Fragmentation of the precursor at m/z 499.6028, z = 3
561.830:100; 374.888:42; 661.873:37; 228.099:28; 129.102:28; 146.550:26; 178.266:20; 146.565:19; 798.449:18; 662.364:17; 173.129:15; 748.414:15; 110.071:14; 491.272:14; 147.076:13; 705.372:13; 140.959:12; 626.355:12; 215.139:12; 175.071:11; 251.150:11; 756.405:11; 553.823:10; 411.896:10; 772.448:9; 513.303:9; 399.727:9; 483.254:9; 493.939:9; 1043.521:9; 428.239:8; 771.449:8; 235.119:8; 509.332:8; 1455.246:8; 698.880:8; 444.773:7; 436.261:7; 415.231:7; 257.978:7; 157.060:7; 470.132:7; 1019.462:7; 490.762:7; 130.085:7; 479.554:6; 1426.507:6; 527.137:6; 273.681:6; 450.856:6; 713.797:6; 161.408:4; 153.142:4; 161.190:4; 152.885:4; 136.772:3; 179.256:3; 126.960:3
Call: SSAEPHVSGVKRSR, near certain, 99%
PTMs: none | Theoretical neutral mass: 1495.7855 Da | Error: +0.7 ppm | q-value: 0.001 | Residues the ladder does not order: V7-V10, K11-R14
Peak identities:
561.830:100 y10++; 374.888:42 n/a; 661.873:37 y12++; 228.099:28 b3-H2O; 129.102:28 n/a; 146.550:26 n/a; 178.266:20 n/a; 146.565:19 n/a; 798.449:18 n/a; 662.364:17 n/a; 173.129:15 n/a; 748.414:15 n/a; 110.071:14 imm H; 491.272:14 n/a; 147.076:13 a2; 705.372:13 y13++; 140.959:12 n/a; 626.355:12 y11++; 215.139:12 n/a; 175.071:11 b2; 251.150:11 n/a; 756.405:11 n/a; 553.823:10 n/a; 411.896:10 n/a; 772.448:9 y7-NH3; 513.303:9 y9++; 399.727:9 n/a; 483.254:9 n/a; 493.939:9 n/a; 1043.521:9 n/a; 428.239:8 n/a; 771.449:8 y7-H2O; 235.119:8 n/a; 509.332:8 n/a; 1455.246:8 n/a; 698.880:8 n/a; 444.773:7 y8++; 436.261:7 y8-NH3++; 415.231:7 n/a; 257.978:7 n/a; 157.060:7 b2-H2O; 470.132:7 n/a; 1019.462:7 n/a; 490.762:7 n/a; 130.085:7 n/a; 479.554:6 n/a; 1426.507:6 n/a; 527.137:6 n/a; 273.681:6 y4++; 450.856:6 n/a; 713.797:6 n/a; 161.408:4 n/a; 153.142:4 n/a; 161.190:4 n/a; 152.885:4 n/a; 136.772:3 n/a; 179.256:3 n/a; 126.960:3 n/a

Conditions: In terms of species, the sample is from Homo sapiens. The sample: clinical group: acute myeloid leukemia; extract: HLA-bound peptides (immunoprecipitation). The analysis was done without digesting the sample with a protease. For these spectra the fragmentation method was HCD.